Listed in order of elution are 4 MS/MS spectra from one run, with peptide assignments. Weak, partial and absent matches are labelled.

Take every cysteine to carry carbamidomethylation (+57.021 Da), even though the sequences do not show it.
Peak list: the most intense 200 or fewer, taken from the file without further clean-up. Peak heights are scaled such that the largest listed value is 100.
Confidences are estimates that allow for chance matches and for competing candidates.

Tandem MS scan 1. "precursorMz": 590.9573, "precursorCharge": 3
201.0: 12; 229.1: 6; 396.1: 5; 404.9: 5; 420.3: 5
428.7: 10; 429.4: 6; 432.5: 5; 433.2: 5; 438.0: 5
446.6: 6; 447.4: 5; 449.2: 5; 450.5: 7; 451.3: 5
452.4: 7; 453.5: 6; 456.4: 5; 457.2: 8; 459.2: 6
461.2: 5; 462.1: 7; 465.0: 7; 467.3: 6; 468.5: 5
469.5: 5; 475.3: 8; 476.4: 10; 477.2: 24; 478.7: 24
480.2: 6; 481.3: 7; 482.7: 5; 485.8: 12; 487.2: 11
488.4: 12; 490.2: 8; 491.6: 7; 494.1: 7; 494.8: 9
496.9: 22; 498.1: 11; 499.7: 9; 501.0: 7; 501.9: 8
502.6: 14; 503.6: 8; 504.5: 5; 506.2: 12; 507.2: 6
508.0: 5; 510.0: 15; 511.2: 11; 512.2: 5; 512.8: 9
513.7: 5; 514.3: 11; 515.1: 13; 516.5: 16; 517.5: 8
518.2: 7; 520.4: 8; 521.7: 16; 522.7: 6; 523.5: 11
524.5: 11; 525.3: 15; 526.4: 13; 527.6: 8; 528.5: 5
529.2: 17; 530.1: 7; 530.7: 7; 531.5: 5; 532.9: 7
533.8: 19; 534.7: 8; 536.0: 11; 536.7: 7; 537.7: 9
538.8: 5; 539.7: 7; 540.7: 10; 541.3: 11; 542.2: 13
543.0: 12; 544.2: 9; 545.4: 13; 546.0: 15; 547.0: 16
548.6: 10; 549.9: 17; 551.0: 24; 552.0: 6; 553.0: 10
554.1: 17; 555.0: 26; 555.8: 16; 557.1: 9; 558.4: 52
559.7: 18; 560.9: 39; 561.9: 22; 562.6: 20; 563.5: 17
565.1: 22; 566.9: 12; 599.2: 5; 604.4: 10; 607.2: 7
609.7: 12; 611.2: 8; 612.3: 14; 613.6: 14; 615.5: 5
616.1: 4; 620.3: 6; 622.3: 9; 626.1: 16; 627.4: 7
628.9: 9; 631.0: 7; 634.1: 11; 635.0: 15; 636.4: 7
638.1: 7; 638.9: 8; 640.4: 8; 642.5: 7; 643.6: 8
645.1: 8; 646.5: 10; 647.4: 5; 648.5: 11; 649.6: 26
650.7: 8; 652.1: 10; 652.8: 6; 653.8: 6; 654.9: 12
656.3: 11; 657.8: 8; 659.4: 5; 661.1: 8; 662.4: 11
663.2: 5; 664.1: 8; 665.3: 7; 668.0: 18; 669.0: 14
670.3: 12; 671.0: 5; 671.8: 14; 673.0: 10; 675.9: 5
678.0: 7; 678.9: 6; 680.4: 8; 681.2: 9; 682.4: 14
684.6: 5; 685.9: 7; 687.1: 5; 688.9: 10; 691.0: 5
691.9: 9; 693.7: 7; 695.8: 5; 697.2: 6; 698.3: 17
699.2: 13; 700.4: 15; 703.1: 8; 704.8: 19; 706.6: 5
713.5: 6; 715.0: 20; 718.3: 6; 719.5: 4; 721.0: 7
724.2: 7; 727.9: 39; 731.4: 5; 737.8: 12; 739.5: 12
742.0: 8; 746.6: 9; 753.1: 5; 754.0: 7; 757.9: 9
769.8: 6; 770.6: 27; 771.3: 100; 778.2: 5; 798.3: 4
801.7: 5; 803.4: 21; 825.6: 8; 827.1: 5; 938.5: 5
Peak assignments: no ion series assigned
First choice: no reliable match

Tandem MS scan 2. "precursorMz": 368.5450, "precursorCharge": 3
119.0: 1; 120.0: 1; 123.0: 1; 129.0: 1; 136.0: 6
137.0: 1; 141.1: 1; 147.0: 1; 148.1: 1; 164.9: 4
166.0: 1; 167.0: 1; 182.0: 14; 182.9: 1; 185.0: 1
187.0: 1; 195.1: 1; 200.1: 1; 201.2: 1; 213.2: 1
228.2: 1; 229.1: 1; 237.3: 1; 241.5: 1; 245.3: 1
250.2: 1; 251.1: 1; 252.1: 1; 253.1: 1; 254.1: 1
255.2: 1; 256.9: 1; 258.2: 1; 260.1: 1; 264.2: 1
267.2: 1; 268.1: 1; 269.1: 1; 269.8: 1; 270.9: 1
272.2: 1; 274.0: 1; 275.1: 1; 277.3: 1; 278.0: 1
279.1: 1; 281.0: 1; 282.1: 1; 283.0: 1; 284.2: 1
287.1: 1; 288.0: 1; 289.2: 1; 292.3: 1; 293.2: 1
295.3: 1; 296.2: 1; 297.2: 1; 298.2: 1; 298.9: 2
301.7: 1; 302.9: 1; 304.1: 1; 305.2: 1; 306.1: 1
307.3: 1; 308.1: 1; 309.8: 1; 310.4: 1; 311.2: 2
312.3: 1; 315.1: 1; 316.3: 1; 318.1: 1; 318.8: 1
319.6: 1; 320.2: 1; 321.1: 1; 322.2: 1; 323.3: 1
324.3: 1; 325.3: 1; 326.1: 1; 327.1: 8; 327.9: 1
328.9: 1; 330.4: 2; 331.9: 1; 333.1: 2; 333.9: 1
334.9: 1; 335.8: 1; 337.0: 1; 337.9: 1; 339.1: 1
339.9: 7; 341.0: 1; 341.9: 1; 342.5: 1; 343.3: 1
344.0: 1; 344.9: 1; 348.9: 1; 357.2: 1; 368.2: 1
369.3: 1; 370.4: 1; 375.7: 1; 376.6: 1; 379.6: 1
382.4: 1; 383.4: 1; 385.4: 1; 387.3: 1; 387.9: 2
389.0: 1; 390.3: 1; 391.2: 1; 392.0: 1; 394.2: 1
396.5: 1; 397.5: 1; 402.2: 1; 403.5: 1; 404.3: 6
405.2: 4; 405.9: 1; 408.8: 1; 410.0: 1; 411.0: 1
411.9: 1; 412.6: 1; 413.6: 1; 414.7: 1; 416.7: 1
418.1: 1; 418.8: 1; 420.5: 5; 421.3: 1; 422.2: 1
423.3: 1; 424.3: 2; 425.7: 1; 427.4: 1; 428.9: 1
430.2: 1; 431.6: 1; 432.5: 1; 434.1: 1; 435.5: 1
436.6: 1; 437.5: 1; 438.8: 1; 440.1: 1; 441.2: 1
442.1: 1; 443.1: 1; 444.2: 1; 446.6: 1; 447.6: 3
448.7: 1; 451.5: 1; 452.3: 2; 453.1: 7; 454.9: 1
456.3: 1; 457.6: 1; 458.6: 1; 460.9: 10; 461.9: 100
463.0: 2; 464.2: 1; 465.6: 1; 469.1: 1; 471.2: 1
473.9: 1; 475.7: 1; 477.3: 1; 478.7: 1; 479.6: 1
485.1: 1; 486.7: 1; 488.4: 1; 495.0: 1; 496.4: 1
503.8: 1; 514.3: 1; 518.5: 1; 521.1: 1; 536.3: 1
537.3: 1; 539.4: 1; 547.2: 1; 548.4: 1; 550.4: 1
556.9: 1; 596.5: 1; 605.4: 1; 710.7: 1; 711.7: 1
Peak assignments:
y1 +Y: 182.0
y8^3+: 330.4
b8^2+: 461.9
imm(Y): 136.0
First choice: DPKIRQALY
Probability correct: 0.70

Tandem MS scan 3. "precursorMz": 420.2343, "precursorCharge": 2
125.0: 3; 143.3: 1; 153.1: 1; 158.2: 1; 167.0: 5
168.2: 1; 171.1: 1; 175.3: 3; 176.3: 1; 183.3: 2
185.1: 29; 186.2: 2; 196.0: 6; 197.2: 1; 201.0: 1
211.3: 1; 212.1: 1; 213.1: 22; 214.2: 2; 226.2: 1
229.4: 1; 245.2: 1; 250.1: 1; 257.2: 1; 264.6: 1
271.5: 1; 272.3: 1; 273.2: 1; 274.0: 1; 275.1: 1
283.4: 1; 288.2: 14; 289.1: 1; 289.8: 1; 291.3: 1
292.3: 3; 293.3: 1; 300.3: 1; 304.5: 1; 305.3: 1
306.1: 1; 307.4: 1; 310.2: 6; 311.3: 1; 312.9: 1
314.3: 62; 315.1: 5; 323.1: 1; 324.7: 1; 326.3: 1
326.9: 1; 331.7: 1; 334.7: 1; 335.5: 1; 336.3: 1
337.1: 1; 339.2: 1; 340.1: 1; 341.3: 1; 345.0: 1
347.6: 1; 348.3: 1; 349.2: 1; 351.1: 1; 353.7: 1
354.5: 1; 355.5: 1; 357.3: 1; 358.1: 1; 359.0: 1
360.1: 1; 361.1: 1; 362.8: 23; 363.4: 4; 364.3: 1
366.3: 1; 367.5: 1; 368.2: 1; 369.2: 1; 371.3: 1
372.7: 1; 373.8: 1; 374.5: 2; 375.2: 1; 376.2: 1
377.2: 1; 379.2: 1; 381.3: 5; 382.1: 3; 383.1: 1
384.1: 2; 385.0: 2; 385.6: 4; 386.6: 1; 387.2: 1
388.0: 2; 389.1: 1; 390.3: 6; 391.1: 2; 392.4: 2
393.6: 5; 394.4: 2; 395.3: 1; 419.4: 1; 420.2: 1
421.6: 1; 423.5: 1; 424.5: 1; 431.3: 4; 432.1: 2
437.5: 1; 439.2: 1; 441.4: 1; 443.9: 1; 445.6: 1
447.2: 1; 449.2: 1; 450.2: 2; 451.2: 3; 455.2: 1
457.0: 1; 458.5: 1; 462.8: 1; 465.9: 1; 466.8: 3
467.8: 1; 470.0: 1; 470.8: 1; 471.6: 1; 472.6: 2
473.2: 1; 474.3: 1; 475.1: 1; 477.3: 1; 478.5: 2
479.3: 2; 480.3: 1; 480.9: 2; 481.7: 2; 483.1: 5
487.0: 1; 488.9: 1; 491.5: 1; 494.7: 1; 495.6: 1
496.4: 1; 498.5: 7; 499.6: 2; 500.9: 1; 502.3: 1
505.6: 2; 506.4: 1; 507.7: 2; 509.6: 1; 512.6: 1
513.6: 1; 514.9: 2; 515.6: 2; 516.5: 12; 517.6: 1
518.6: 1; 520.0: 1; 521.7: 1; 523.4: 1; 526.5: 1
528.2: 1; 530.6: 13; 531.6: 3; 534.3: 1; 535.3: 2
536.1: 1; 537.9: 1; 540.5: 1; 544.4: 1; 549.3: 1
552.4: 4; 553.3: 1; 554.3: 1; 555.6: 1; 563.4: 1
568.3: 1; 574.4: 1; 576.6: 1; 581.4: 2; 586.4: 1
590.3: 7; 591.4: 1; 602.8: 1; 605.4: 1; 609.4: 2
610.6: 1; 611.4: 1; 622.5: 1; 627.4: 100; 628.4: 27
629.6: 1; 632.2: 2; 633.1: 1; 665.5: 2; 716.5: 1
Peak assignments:
y1 +R: 175.3
y2 +I: 288.2
y4 +LE: 530.6
y5 +P: 627.4
y5^2+: 314.3
y6^2+ +P: 362.8
b2 +DP: 213.1
b3 +P: 310.2
b5 +LE: 552.4
b3-H2O: 292.3
a2: 185.1
y4 isotope: 531.6
b5 isotope: 553.3
y5 isotope: 628.4
First choice: DPPLEIR
Probability correct: 0.90

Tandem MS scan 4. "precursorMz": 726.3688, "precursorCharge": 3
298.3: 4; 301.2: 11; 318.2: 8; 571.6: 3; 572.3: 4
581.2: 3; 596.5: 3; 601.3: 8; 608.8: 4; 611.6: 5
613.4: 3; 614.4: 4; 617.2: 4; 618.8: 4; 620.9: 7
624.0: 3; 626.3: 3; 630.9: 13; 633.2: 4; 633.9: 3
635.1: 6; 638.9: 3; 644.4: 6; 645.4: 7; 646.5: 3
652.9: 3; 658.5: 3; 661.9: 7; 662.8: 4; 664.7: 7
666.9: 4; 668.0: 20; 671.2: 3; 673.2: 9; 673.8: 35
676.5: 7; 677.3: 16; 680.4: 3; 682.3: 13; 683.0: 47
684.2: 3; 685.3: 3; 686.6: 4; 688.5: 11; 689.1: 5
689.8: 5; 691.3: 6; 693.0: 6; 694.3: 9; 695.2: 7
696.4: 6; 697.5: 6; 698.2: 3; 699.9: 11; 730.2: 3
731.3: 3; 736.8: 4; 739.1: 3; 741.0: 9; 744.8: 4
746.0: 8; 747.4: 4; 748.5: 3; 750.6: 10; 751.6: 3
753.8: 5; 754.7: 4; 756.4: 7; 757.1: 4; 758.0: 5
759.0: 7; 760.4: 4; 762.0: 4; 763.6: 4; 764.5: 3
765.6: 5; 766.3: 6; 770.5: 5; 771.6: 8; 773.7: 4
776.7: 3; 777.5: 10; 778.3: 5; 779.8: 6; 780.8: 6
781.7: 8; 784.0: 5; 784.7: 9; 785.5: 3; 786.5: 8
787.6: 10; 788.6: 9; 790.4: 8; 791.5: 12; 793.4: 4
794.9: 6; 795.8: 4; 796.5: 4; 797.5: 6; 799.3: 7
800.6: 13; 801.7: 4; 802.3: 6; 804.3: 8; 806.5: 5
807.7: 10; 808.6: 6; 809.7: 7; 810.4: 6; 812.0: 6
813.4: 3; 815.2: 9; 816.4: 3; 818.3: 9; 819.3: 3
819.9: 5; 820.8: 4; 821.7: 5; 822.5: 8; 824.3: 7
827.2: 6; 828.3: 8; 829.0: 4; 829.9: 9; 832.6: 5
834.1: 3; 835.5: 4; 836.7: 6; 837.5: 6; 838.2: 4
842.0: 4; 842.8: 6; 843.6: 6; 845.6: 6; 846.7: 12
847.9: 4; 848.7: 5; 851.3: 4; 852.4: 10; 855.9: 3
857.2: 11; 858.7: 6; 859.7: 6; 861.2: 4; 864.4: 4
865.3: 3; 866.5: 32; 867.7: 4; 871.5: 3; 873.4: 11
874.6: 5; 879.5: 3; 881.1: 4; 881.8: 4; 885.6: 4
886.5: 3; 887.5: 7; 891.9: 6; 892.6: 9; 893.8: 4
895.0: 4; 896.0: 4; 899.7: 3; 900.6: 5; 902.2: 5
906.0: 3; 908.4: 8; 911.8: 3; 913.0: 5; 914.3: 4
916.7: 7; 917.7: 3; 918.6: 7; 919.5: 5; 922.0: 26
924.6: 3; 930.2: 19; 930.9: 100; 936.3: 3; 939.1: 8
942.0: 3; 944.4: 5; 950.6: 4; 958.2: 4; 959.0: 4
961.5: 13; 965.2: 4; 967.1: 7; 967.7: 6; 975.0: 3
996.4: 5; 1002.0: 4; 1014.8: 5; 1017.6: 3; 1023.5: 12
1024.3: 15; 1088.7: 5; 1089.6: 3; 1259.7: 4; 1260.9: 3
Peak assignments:
y2 +WL: 318.2
y6: 790.4
y8 +VK: 1017.6
b7: 747.4
b9 +VD: 961.5
b12 +KAV: 1259.7
b13^2+ +K: 694.3
b17^2+: 930.9
b18^2+ +W: 1023.5
b18^3+: 683.0
b15-H2O^2+: 800.6
b16-H2O^2+: 857.2
a8: 818.3
First choice: DASDKETVDKAVKETIEWL
Probability correct: 0.95

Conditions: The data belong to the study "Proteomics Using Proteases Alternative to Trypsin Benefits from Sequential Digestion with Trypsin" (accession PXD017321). The sample under study is from Schizosaccharomyces pombe OY26. Sample conditions: strain: oy26; material: whole cell lysate; extract: in-gel digest with AspN. Protease used: Asp-N. Mass spectrometer: LTQ Orbitrap Elite. Fragmentation method: CID. Fragment m/z values are accurate only to about 0.5.